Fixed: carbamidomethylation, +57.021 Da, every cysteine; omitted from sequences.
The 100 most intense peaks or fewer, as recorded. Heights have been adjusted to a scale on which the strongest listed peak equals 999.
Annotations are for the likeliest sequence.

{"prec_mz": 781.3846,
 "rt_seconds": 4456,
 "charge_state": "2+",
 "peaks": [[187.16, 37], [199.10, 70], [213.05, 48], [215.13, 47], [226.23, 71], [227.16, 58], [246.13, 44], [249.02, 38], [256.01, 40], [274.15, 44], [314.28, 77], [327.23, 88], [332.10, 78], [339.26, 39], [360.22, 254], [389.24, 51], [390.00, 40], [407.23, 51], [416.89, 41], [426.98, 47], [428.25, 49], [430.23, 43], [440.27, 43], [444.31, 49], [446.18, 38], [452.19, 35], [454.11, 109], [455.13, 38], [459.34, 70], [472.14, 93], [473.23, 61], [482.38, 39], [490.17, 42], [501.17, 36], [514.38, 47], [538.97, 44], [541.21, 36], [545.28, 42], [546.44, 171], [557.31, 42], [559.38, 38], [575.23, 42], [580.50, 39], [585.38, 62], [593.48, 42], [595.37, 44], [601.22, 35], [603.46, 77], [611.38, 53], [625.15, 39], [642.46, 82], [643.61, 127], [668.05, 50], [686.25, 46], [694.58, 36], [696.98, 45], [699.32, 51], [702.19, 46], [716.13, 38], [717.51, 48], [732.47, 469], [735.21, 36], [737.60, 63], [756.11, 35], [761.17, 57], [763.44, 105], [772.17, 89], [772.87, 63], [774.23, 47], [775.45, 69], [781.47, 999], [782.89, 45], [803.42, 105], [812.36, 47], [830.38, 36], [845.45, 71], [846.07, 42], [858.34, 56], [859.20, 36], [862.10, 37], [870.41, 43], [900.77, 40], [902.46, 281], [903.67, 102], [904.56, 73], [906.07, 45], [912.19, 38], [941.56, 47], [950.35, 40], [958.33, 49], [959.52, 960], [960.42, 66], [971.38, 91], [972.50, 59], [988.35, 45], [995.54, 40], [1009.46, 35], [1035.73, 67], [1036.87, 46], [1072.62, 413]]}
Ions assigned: [(959.52, "y9"), (732.47, "y6"), (1072.62, "y10"), (902.46, "y8"), (360.22, "y3"), (546.44, "y5"), (472.14, "b5-H2O"), (772.17, "p-H2O(2+)"), (603.46, "b6"), (845.45, "y7"), (459.34, "y4"), (960.42, "y9 13C"), (585.38, "b6-H2O"), (699.32, "b8-H2O"), (941.56, "y9-H2O"), (246.13, "a3"), (274.15, "b3"), (490.17, "b5"), (830.38, "b9")]
ID: SAN[Deamidated]SELGGIWSVGQR
Chance of being right: 98%
Matched intensity: 39%
Neutral mass: 1560.755 Da
Stretches of unproven order: S1-N3, S4-E5, G13-R15

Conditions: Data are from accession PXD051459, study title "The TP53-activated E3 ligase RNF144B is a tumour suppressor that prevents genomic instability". Organism(s): Mus musculus. The study asks which proteins the TP53 target E3 ubiquitin ligase RNF144B controls during suppression of transformation. Oncogene-expressing (E1A and HRas G12V) mouse embryonic fibroblasts carrying a control shRNA against Renilla luciferase or an shRNA against Rnf144b were compared by label-free steady-state proteomics in three biological replicates each. Experimental condition: material: oncogene-expressing (E1A, HRas G12V) mouse embryonic fibroblasts; genotype: control shRNA (Renilla); medium: DMEM with 10% FBS. Digestion: trypsin. Which instrument and fragmentation? Orbitrap Eclipse and HCD. Fragment tolerance: 0.5 m/z.